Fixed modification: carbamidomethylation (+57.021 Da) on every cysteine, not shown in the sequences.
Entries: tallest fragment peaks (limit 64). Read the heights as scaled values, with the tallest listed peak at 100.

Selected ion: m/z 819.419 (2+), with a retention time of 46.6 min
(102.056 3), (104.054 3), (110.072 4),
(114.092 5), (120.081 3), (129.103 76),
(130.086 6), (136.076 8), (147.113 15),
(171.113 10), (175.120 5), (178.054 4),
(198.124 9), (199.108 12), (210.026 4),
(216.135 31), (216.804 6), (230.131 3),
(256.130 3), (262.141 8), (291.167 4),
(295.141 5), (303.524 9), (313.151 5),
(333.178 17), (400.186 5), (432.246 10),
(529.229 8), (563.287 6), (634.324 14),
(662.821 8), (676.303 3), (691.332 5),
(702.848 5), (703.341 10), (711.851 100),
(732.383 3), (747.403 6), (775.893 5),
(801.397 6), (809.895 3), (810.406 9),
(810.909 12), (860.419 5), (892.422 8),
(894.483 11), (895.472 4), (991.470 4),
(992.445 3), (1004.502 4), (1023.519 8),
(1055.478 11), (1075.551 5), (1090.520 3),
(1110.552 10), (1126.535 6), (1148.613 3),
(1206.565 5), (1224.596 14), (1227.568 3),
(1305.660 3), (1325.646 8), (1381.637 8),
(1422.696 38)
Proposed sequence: SKPTNSEFIAMVADK (confidence 99%)
Elemental formula: C71H116N18O24S; Theoretical neutral mass: 1636.8131 Da; Intensity explained: 77%; Bond coverage: 14 of 14
Fragment matches:
ion	m/z
immonium E	102.056
immonium M	104.054
immonium F	120.081
y1-H2O	129.103
y1-NH3	130.086
y1	147.113
int. VA	171.113
b2-H2O	198.124
b2-NH3	199.108
b2	216.135
y2	262.141
int. PTN-H2O	295.141
int. PTN	313.151
y3	333.178
int. PTNS	400.186
y4	432.246
int. PTNSE	529.229
y5	563.287
y6	634.324
y13-H2O^2	702.848
y13-NH3^2	703.341
y13^2	711.851
y7	747.403
y14^2	775.893
precursor-H2O^2	810.406
precursor-NH3^2	810.909
y8	894.483
b9	1004.502
y9	1023.519
b10	1075.551
y10	1110.552
y11	1224.596
b12	1305.660
y12	1325.646
y13	1422.696

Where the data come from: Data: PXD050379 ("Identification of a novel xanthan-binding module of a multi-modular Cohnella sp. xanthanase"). Source organism: Cohnella sp. Sample conditions: strain: 56 VKM B-36720; genome: JAZDQE000000000; material: culture supernatant (secretome); extract: in-gel tryptic digest. The protease here was trypsin. Fragment spectra were generated by HCD and measured on Q Exactive HF.